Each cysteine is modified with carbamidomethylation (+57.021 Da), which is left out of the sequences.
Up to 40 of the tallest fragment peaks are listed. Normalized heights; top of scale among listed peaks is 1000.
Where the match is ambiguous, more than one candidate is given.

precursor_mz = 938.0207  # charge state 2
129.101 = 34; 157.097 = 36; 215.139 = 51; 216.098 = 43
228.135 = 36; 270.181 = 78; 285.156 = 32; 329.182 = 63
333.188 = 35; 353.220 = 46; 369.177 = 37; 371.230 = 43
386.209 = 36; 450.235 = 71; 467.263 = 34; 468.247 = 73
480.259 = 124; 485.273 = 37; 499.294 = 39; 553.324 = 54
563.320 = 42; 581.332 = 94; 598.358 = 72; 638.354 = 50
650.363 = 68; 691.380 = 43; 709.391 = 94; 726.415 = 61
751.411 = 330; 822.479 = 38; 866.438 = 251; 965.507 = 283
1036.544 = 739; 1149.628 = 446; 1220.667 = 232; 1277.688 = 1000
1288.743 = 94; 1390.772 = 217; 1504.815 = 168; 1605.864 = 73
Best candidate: GVLTNLGAIAVDTGIFTGR [near certain, 99%]
Molecular formula: C83H139N23O26; Monoisotopic mass: 1874.0262 Da; Precursor mass error: +0.4 ppm; Backbone bonds with an ion: 14 of 18; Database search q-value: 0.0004
Fragment matches:
* 333.188 = y3
* 480.259 = y4
* 650.363 = y6
* 751.411 = y7
* 866.438 = y8
* 965.507 = y9
* 1036.544 = y10
* 1149.628 = y11
* 1220.667 = y12
* 1277.688 = y13
* 1390.772 = y14
* 1504.815 = y15
* 1605.864 = y16
* 157.097 = b2
* 270.181 = b3
* 371.230 = b4
* 485.273 = b5
* 598.358 = b6
* 726.415 = b8
* 353.220 = b4-H2O
* 467.263 = b5-H2O
* 468.247 = b5-NH3
* 581.332 = b6-NH3
* 638.354 = b7-NH3
* 709.391 = b8-NH3
* 822.479 = b9-NH3
* 129.101 = a2
* 215.139 = int(LT)
* 216.098 = int(TN)
* 228.135 = int(NL)
* 285.156 = int(NLG)
* 329.182 = int(LTN)
* 386.209 = int(TNLG)

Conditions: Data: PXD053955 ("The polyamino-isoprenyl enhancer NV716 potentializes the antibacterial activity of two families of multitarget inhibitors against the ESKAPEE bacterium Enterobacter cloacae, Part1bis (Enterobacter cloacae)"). In terms of species, the sample is from Enterobacter cloacae. Sample details: strain: ATCC 23355; material: cell lysate; extract: streptavidin enrichment of click-labelled proteins. Proteins were proteolysed with trypsin. Measurements were performed with Q Exactive Plus as the instrument. Where isotope peaks gave a fragment's charge, it was converted to its singly charged m/z.